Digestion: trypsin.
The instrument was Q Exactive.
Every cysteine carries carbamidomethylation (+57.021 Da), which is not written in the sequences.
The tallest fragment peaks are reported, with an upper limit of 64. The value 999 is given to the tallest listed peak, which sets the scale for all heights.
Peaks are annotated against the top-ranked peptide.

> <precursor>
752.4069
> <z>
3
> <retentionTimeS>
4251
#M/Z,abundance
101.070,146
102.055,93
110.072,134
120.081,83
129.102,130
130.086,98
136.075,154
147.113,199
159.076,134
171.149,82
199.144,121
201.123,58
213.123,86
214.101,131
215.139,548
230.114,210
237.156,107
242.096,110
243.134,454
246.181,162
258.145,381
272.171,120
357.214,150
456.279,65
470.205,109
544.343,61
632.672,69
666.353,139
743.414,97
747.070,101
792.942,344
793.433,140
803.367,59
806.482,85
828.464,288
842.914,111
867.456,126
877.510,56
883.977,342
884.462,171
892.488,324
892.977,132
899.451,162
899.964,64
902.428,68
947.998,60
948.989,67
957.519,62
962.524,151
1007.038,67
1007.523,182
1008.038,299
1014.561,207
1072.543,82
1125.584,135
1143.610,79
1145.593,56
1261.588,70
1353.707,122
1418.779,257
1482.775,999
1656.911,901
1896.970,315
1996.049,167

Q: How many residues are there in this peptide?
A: Its length is 20 residues.

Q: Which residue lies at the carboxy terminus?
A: K = lysine.

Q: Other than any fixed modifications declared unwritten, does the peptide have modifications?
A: No, there is none to report.

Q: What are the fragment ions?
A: 101.070 -> immonium Q; 102.055 -> immonium E; 110.072 -> immonium H; 129.102 -> y1-18; 130.086 -> y1-17; 136.075 -> immonium Y; 147.113 -> y1; 215.139 -> a2; 230.114 -> int(TQ); 243.134 -> b2; 246.181 -> y2; 544.343 -> y5; 792.942 -> y14(2+); 806.482 -> y7; 828.464 -> y15(2+); 867.456 -> b8-18; 877.510 -> y8; 883.977 -> y16-17(2+); 892.488 -> y16(2+); 947.998 -> y17-17(2+); 948.989 -> b17(2+); 1007.038 -> y18(2+); 1014.561 -> y9; 1125.584 -> y10-18; 1143.610 -> y10; 1353.707 -> y12-17; 1896.970 -> b17; 1996.049 -> y18-17

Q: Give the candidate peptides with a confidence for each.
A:
1. LETQQATLQVEHAYVNALVK [99%]

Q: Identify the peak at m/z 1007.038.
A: m/z 1007.038 is y18(2+): the last 18 residues (TQQATLQVEHAYVNALVK), charge 2+.